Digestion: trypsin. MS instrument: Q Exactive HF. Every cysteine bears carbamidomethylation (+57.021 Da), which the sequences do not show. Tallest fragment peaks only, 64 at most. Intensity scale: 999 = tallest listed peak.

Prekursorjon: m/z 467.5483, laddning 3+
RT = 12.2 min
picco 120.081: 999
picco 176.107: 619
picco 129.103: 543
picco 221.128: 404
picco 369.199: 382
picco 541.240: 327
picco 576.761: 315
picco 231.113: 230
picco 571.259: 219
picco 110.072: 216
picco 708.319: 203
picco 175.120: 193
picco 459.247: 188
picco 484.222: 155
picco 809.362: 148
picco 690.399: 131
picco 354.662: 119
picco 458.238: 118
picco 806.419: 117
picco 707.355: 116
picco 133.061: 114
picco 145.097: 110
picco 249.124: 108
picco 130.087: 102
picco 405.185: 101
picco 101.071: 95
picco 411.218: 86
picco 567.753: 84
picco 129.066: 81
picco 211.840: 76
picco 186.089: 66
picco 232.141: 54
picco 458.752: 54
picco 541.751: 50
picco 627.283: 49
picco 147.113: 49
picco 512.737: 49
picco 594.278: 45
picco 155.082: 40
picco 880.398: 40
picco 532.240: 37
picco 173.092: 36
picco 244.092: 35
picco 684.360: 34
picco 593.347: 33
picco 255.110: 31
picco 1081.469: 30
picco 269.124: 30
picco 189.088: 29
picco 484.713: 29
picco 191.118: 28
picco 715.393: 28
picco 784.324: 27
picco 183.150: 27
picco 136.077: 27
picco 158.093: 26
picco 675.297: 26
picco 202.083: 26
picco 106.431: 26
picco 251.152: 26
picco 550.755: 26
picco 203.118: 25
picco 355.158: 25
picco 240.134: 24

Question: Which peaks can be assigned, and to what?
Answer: 175.120 [y1 +R], 232.141 [y2 +G], 369.199 [y3 +H], 484.222 [y4 +D], 571.259 [y5 +S], 708.319 [y6 +H], 354.662 [y6^2], 809.362 [y7 +T], 405.185 [y7^2], 880.398 [y8 +A], 512.737 [y10^2 +GS], 1081.469 [y11 +G], 541.240 [y11^2], 576.761 [y12^2 +A], 627.283 [y13^2 +T], 249.124 [b2 +FT], 158.093 [y1-NH3], 532.240 [y11-H2O^2], 567.753 [y12-H2O^2], 231.113 [b2-H2O], 675.297 [b8-H2O], 221.128 [a2], 101.071 [internal AG-CO], 129.066 [internal AG], 145.097 [internal TA-CO], 155.082 [internal TA-H2O], 173.092 [internal TA], 186.089 [internal AGG], 202.083 [internal GGS], 110.072 [immonium H], 120.081 [immonium F]

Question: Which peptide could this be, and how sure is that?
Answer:
#1 FTAGGSATHSDHGR [firm, 99%]